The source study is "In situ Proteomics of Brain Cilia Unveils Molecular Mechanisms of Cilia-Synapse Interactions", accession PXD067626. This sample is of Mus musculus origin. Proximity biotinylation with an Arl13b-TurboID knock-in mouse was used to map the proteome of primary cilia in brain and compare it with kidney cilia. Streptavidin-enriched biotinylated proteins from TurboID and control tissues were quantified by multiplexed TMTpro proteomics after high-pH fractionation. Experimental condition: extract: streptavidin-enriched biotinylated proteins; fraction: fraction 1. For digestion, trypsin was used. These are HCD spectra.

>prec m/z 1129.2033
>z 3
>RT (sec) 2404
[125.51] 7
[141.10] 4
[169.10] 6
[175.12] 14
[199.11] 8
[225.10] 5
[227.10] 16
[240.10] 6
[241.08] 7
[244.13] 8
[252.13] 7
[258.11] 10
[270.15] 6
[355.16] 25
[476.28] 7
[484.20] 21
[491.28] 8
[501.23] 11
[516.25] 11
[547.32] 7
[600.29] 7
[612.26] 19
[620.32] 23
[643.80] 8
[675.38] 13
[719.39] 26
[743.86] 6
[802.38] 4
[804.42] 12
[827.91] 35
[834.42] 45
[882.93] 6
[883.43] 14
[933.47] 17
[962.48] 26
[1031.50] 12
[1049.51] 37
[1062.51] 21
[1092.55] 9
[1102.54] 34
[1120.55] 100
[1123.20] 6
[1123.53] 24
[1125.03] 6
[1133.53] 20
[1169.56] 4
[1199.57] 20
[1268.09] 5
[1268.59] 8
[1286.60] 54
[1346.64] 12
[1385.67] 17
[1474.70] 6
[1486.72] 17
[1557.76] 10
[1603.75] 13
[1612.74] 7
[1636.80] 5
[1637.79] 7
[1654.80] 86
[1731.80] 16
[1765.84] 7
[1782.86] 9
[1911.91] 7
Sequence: [+304.2071]-GEEVDQSAPEQEQPATVSHEEEQASTIR
Conf.: 99%
Molecular formula: C133[13C]7H222N38[15N]2O57
Matched intensity: 94%
Cleavages seen: 23 of 27
Neutral mass: 3384.588 Da
Fragment matches:
y1: 175.12
y4: 476.28
y5: 547.32
y6: 675.38
y7: 804.42
y8: 933.47
y9: 1062.51
y10: 1199.57
y10++: 600.29
y11: 1286.60
y11++: 643.80
y12: 1385.67
y13: 1486.72
y13++: 743.86
y14: 1557.76
y15: 1654.80
y15++: 827.91
y16: 1782.86
y17: 1911.91
y20++: 1133.53
b2: 491.28
b3: 620.32
b4: 719.39
b5: 834.42
b6: 962.48
b7: 1049.51
b8: 1120.55
b10: 1346.64
b11: 1474.70
b12: 1603.75
b13: 1731.80
y11-H2O: 1268.59
y15-H2O: 1636.80
y16-NH3: 1765.84
y16-H2O++: 882.93
y16-NH3++: 883.43
y20-NH3++: 1125.03
y23-NH3++: 1268.09
b7-H2O: 1031.50
b8-H2O: 1102.54
a8: 1092.55
precursor-H2O+++: 1123.20
precursor-NH3+++: 1123.53
AP-CO internal: 141.10
AP internal: 169.10
PE-CO internal: 199.11
SH internal: 225.10
PE internal: 227.10
EQ-H2O internal: 240.10
PAT-H2O internal: 252.13
EQ internal: 258.11
PAT internal: 270.15
PEQ internal: 355.16
PEQE internal: 484.20
PEQEQ internal: 612.26
y15-H2O iso1: 1637.79